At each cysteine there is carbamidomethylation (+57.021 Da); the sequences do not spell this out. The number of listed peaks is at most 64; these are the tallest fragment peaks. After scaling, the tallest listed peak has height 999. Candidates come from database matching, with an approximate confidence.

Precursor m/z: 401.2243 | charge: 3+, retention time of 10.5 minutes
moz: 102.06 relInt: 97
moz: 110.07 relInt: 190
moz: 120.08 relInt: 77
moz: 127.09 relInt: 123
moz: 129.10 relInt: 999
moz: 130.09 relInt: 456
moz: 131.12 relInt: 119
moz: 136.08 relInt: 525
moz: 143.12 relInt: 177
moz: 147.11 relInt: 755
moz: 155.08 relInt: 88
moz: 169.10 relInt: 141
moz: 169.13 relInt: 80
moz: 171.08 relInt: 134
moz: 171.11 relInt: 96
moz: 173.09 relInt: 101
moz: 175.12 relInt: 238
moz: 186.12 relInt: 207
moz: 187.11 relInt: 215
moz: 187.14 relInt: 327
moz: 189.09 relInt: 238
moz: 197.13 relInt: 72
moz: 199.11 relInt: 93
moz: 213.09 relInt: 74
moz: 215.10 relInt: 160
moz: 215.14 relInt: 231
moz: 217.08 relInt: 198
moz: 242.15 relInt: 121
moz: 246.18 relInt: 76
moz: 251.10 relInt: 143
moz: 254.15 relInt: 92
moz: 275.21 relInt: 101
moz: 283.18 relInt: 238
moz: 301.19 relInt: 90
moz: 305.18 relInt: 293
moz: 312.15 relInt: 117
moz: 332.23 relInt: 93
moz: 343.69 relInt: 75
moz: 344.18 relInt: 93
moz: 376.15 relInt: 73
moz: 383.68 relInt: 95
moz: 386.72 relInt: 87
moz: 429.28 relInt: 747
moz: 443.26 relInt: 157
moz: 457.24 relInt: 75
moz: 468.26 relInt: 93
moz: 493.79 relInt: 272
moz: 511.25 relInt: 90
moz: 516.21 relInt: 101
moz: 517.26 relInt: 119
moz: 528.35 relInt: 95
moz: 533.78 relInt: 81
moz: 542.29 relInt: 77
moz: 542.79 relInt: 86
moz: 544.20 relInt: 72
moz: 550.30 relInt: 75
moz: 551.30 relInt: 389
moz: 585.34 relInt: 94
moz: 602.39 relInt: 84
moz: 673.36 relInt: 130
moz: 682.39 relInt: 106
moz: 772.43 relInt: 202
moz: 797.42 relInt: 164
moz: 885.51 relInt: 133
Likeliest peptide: IQGPN[Deamidated]YVPGKK (95%)
Mass error: +0.7 ppm; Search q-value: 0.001; Species: Saccharomyces cerevisiae; Observed mass: 1200.651 Da; Stretches of unproven order: I1-Q2, G3-N5
Explained peaks:
mz,ion
129.10,y1-H2O
130.09,y1-NH3
136.08,imm. Y
147.11,y1
215.14,y4++
242.15,b2
254.15,int VPG
275.21,y2
283.18,int PGK
332.23,y3
376.15,int PN[Deamidated]Y
429.28,y4
511.25,b5
528.35,y5

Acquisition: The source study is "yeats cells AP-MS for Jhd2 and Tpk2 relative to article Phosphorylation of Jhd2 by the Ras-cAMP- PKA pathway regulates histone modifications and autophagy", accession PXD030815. The sample analysed here came from Saccharomyces cerevisiae. The peptides come from proteins digested with trypsin. Instrument = Q Exactive HF; fragmentation = HCD.